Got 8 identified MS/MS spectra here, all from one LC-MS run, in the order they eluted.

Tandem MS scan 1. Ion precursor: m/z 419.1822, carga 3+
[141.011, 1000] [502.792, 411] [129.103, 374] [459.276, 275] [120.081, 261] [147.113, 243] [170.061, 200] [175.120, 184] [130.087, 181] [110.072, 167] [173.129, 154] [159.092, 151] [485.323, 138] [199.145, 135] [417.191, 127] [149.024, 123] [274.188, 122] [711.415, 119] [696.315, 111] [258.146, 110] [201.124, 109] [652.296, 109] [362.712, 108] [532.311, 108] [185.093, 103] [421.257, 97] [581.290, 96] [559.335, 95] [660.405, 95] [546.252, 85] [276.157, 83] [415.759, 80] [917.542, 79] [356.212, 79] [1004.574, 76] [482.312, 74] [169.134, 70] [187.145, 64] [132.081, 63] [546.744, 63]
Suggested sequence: M[Oxidation]QFHDC[Carbamidomethyl]FVR
Probability: 0.99
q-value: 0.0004 | Order not fixed by the main ion series: M1-F3
Ions assigned:
mz,ion
175.120,y1 +R
274.188,y2 +V
421.257,y3 +F
581.290,y4 +C[Carbamidomethyl]
696.315,y5 +D
417.191,y6(2+) +H
110.072,immonium H
120.081,immonium F

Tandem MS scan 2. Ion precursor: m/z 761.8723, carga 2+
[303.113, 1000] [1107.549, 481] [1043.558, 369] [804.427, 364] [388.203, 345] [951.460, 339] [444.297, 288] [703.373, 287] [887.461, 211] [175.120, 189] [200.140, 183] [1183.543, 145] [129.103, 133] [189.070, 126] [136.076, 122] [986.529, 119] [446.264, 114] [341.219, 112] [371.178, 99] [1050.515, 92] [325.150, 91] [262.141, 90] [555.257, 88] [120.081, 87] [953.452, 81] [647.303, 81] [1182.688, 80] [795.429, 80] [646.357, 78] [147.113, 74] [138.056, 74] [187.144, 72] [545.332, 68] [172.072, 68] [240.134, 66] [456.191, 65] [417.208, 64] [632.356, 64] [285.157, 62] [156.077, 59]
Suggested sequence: MGNIGVM[Oxidation]TGSDGVIR
Probability: 0.99
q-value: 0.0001 | Order not fixed by the main ion series: M1-G2, S10-D11, G12-I14
Ions assigned:
mz,ion
175.120,y1 +R
444.297,y4 +GVI
646.357,y6 +SD
703.373,y7 +G
804.427,y8 +T
951.460,y9 +M[Oxidation]
1050.515,y10 +V
1107.549,y11 +G
189.070,b2 +MG
303.113,b3 +N
887.461,y9-CH4SO
986.529,y10-CH4SO
1043.558,y11-CH4SO
456.191,b5-NH3
555.257,b6-NH3
172.072,int(GN)
285.157,int(GNI)

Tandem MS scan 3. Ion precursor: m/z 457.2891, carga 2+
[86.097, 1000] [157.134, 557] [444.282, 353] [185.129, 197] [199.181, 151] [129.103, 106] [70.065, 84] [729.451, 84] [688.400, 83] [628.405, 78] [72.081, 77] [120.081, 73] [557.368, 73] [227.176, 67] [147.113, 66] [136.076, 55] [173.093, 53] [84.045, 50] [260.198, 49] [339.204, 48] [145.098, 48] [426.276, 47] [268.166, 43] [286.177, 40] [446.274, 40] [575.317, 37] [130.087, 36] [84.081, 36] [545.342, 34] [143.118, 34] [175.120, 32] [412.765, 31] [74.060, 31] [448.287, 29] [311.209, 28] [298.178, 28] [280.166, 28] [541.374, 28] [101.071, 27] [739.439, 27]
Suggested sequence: ALTAIPSLK
Probability: 0.99
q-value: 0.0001 | Order not fixed by the main ion series: A1-L2, P6-S7
Ions assigned:
mz,ion
147.113,y1 +K
260.198,y2 +L
444.282,y4 +PS
557.368,y5 +I
628.405,y6 +A
729.451,y7 +T
185.129,b2 +AL
286.177,b3 +T
129.103,y1-H2O
130.087,y1-NH3
426.276,y4-H2O
412.765,y8-H2O(2+)
268.166,b3-H2O
339.204,b4-H2O
157.134,a2
448.287,precursor-H2O(2+)
145.098,int(TA-CO)
173.093,int(TA)
280.166,int(IPS-H2O)
298.178,int(IPS)
70.065,immonium P
74.060,immonium T
84.081,immonium K-NH3
86.097,immonium L/I

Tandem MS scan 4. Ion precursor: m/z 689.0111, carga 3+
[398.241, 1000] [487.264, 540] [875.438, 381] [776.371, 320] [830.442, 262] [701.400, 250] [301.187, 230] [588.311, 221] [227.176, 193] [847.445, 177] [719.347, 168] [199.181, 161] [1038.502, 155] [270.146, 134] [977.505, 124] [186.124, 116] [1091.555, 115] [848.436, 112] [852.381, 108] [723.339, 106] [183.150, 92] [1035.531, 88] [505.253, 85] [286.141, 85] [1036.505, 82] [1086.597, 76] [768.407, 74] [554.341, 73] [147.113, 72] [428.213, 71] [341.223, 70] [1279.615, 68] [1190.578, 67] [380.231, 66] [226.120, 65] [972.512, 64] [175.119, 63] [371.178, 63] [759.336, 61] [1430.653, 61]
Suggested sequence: RNSFVDGVYGTTC[Carbamidomethyl]PIPPGK
Probability: 0.99
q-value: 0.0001 | Order not fixed by the main ion series: R1-F4, V5-D6, G10-T12, C13-I15, P17-G18
Ions assigned:
mz,ion
147.113,y1 +K
301.187,y3 +PG
398.241,y4 +P
768.407,y7 +C[Carbamidomethyl]PI
1190.578,y11
505.253,b4
719.347,b6 +VD
776.371,b7 +G
875.438,b8 +V
1038.502,b9 +Y
186.124,y2-H2O
380.231,y4-H2O
759.336,b7-NH3
1279.615,b12-H2O
847.445,a8
371.178,int(C[Carbamidomethyl]PI)
Probable co-eluting peptide: LGDGGFELTPGASR, 2+, precursor 688.84. Ions: y1 175.119, b3 286.141, y5 487.264, y6 588.311, y7 701.400, y8 830.442, y9 977.505, y11 1091.555

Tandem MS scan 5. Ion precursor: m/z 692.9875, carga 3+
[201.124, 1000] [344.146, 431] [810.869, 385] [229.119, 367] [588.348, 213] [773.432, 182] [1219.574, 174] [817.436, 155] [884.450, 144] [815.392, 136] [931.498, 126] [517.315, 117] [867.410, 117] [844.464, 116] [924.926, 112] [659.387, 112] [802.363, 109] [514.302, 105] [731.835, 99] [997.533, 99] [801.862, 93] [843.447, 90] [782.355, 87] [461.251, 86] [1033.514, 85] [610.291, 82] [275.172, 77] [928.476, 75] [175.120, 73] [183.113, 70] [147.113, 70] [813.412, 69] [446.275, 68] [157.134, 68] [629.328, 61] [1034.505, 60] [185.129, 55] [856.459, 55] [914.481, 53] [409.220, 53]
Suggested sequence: DLDLGTNEGETDAREWGAK
Probability: 0.99
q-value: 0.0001 | Order not fixed by the main ion series: D1-L2, N7-E8, G9-E10, T11-D12, A13-E15, G17-A18
Ions assigned:
mz,ion
147.113,y1 +K
275.172,y3 +GA
461.251,y4 +W
817.436,y7 +ARE
409.220,y7(2+)
1033.514,y9 +TD
1219.574,y11 +GE
610.291,y11(2+)
731.835,y13(2+) +NE
782.355,y14(2+) +T
810.869,y15(2+) +G
867.410,y16(2+) +L
924.926,y17(2+) +D
229.119,b2 +DL
344.146,b3 +D
801.862,y15-H2O(2+)
802.363,y15-NH3(2+)
201.124,a2
Probable co-eluting peptide: ALAGQKDEALFSANAAALASR, 3+, precursor 692.37. Ions: y1 175.120, b2 185.129, y4 446.275, y6 588.348, y7 659.387, y8 773.432, b8 813.412, y9 844.464, b9 884.450, y10 931.498, b10 997.533

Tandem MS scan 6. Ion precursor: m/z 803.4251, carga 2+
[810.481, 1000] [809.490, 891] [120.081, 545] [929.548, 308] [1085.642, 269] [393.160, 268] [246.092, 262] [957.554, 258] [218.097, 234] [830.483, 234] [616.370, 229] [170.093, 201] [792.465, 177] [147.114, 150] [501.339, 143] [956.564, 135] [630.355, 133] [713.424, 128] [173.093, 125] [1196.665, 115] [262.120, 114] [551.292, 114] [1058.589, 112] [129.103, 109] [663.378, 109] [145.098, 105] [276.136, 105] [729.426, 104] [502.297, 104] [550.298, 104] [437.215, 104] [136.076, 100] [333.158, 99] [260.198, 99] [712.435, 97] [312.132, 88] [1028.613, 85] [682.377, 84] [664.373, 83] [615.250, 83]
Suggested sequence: NMFQGVVTVQNLQK
Probability: 0.98
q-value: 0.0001 | Order not fixed by the main ion series: N1-M2, N11-Q13
Ions assigned:
mz,ion
147.114,y1 +K
502.297,y4 +NLQ
630.355,y5 +Q
729.426,y6 +V
830.483,y7 +T
929.548,y8 +V
1028.613,y9 +V
1085.642,y10 +G
246.092,b2 +NM
393.160,b3 +F
129.103,y1-H2O
1196.665,y11-NH3
218.097,a2
333.158,int(FQG)
120.081,immonium F

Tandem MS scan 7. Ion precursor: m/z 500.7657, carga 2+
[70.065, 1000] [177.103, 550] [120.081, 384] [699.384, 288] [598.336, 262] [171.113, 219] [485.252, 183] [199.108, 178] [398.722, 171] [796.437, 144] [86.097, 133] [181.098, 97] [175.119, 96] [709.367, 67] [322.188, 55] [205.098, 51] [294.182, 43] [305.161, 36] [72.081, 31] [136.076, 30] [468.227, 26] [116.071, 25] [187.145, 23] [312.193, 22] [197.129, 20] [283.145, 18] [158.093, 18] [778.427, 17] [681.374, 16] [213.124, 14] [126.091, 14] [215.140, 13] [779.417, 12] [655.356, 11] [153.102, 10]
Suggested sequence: GFPTIYFR
Probability: 0.99
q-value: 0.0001 | Order not fixed by the main ion series: G1-F2
Ions assigned:
mz,ion
175.119,y1 +R
322.188,y2 +F
485.252,y3 +Y
598.336,y4 +I
699.384,y5 +T
796.437,y6 +P
398.722,y6(2+)
205.098,b2 +GF
158.093,y1-NH3
305.161,y2-NH3
468.227,y3-NH3
681.374,y5-H2O
778.427,y6-H2O
779.417,y6-NH3
177.103,a2
171.113,int(PT-CO)
181.098,int(PT-H2O)
187.145,int(TI-CO)
197.129,int(TI-H2O)
199.108,int(PT)
215.140,int(TI)
294.182,int(PTI-H2O)
312.193,int(PTI)
70.065,immonium P
86.097,immonium L/I
120.081,immonium F
136.076,immonium Y

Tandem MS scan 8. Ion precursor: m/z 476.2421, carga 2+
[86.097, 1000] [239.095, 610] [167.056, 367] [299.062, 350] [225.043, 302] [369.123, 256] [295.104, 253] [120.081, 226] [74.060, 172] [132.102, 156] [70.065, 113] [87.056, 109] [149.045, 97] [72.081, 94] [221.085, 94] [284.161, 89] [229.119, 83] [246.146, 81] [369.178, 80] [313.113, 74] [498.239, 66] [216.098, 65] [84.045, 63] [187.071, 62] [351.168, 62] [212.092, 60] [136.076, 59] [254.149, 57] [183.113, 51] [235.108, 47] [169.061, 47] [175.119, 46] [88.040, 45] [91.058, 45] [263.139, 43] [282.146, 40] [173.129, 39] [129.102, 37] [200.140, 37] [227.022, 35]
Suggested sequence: EGLSFATNI
Probability: 0.90
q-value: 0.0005 | Order not fixed by the main ion series: E1-G2, L3-T7
Ions assigned:
mz,ion
132.102,y1 +I
246.146,y2 +N
187.071,b2 +EG
229.119,y2-NH3
169.061,b2-H2O
282.146,b3-H2O
369.178,b4-H2O
74.060,immonium T
84.045,immonium E-H2O
86.097,immonium L/I
87.056,immonium N
120.081,immonium F

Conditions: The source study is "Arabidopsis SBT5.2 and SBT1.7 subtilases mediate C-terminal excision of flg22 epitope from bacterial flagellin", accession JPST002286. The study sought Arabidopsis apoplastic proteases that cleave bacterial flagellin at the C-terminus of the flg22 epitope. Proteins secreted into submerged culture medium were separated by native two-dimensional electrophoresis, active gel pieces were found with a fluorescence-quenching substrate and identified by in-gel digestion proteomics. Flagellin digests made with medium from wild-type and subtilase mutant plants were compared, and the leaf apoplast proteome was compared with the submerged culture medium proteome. Apoplastic fluid or o-chlorophenol-extracted culture medium proteins (or gel pieces) reduced with TCEP, alkylated, Lys-C/trypsin digested, C18 desalted; flagellin digests extracted without trypsin. Nano-LC C18, Q Exactive DDA, HCD top10. Recorded for this sample: organism: Arabidopsis thaliana; strain: Columbia; material: submerged culture medium; genotype: wild type; medium: B5 liquid medium with 1% sucrose; extract: Lys-C/trypsin digest. Digestion of the proteins employed trypsin. Recorded with HCD fragmentation (instrument: Q Exactive).